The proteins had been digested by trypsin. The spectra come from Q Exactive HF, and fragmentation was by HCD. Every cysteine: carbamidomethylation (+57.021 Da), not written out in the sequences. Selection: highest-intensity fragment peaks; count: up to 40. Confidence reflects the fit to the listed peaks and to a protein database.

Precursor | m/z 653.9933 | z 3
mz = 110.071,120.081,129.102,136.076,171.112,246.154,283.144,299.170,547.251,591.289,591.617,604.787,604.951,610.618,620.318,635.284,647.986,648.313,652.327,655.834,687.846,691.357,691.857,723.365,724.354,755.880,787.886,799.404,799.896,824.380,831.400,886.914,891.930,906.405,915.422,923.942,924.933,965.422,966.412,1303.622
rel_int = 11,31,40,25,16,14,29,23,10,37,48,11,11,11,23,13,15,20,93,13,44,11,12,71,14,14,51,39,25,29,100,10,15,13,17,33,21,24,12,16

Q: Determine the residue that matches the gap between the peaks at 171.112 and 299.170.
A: A residue mass of 128.059, that of glutamine (Q), matches the observed gap of 128.058.

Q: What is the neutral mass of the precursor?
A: The neutral mass is 1958.958 Da, from (m/z − 1.00728) × 3.

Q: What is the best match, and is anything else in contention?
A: LGQSEAAPLKHDM(ox)EVYR - very strong

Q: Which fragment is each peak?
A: 831.400 y14^2+, 652.327 y10^2+, 723.365 y12^2+, 787.886 y13^2+, 687.846 y11^2+, 799.404 y14-CH4SO^2+, 923.942 y16^2+, 136.076 imm(Y), 965.422 y7, 299.170 b3, 648.313 prec-NH3^3+, 915.422 y16-NH3^2+, 171.112 b2, 647.986 prec-H2O^3+, 110.071 imm(H), 886.914 y15-NH3^2+, 547.251 y8^2+

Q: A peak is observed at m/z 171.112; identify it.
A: The peak at m/z 171.112 is the ion b2, which here means the first 2 residues (LG), charge 1+.